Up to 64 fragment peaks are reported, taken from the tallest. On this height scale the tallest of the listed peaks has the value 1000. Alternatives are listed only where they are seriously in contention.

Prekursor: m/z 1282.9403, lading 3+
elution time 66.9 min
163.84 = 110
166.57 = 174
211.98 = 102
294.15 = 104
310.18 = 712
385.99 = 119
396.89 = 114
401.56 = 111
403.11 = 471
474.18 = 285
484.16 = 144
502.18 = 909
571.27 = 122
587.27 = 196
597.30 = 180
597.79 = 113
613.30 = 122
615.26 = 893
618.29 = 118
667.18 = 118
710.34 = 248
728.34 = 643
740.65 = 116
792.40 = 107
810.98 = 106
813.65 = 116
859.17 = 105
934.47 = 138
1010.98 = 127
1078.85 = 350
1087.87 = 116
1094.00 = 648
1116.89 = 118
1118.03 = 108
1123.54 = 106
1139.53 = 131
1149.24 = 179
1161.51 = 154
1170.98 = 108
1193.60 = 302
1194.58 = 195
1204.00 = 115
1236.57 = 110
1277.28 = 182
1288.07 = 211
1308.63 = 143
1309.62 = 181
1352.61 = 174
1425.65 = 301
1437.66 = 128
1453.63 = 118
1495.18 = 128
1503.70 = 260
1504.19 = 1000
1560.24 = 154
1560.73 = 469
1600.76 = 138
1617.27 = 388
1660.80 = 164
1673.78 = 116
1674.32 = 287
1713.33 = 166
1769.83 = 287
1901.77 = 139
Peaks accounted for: 310.18: y2 +YK, 710.34: y5 +RED, 1193.60: y10, 597.30: y10²⁺, 1308.63: y11 +D, 1094.00: y18²⁺, 1288.07: y22²⁺, 1425.65: y24²⁺ +FK, 1503.70: y26²⁺ +GV, 1560.24: y27²⁺ +I, 403.11: b4, 502.18: b5 +V, 615.26: b6 +I, 728.34: b7 +I, 1660.80: b16, 1495.18: y26-NH3²⁺, 484.16: b5-H2O, 1504.19: b28-NH3²⁺, 1560.73: b29-NH3²⁺, 474.18: a5, 587.27: a6, 1277.28: p-NH3³⁺
Leading candidate: DGDDVIIIGVFKGESDPAYQQYQDAANNLREDYK [good]
Mods: none; Formula: C168H252N44O60; Calculated mass: 3845.8020 Da; Error: -0.8 ppm; Cleavages seen: 12 of 33; Protein's organism: Homo sapiens; Neutral mass: 3845.799 Da; Stretches of unproven order: D1-D4, G9-V10, F11-K12, G13-D16, P17-Q23, A25-L29, R30-D32, Y33-K34

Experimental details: Taxon: Homo sapiens. Experimental condition: clinical group: histologically normal; time: fetal; material: liver; extract: SDS-PAGE gel protein fractionation; method: gel fractionation, LTQ Orbitrap Velos; fraction: 07. Protein digestion was performed with trypsin. Tandem mass spectra were obtained by HCD.